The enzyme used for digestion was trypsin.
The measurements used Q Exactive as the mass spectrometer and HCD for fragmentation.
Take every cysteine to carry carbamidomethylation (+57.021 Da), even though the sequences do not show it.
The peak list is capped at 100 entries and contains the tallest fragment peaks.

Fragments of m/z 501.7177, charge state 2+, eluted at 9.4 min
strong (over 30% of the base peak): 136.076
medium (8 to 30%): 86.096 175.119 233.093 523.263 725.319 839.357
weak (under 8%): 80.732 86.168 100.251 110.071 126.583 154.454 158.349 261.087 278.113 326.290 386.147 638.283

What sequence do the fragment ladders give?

A precursor at m/z 501.7177 with charge 2+ means a neutral mass of 1001.421 Da.

y ladder as read from the C-terminus, with water plus a proton (19.018) as the base:
y1 175.119: +156.101 = R
y ion 523.263: +348.144 = a gap of unknown composition
y ion 638.283: +115.020 = D
y ion 725.319: +87.036 = S
y ion 839.357: +114.038 = N
From the final y ion to the whole peptide (MH+): 163.07 = Y

Partial sequence: YNSD[gap 348.144]R.

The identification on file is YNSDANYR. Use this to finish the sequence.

- ANY: calculated 348.143, observed 348.144
Whole peptide: calculated 1001.420 Da, measured 1001.421.

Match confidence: 99%
Fragment assignments: 136.076 -> immonium Y | 175.119 -> y1+ | 261.087 -> b2-NH3+ | 278.113 -> b2+ | 523.263 -> y4+ | 638.283 -> y5+ | 725.319 -> y6+ | 839.357 -> y7+